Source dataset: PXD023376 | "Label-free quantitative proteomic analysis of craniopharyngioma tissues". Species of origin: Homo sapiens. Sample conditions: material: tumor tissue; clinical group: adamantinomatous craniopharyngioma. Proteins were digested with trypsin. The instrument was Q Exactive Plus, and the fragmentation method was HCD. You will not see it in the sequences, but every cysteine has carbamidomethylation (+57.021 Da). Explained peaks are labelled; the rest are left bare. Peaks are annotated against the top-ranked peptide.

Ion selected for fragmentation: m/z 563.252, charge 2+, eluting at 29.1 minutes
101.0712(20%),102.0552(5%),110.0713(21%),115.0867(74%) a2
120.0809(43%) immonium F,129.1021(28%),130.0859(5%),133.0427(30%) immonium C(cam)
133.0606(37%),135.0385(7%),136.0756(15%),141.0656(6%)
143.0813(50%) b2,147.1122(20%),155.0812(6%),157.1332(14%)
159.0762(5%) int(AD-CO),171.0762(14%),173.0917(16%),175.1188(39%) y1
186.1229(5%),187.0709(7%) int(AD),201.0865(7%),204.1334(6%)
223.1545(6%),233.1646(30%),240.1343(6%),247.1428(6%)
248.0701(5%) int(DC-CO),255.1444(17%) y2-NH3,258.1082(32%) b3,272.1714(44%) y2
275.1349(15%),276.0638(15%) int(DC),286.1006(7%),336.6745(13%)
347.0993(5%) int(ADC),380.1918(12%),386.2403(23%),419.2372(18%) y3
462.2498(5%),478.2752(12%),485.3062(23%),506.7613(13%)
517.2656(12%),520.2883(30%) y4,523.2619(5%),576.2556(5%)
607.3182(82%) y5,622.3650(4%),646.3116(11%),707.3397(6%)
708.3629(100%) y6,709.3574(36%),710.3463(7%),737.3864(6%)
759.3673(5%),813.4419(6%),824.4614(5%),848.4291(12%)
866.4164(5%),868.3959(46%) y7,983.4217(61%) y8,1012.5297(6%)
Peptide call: AADCTSTFPR (0.99)
Monoisotopic mass: 1124.4921 Da
Organism: Homo sapiens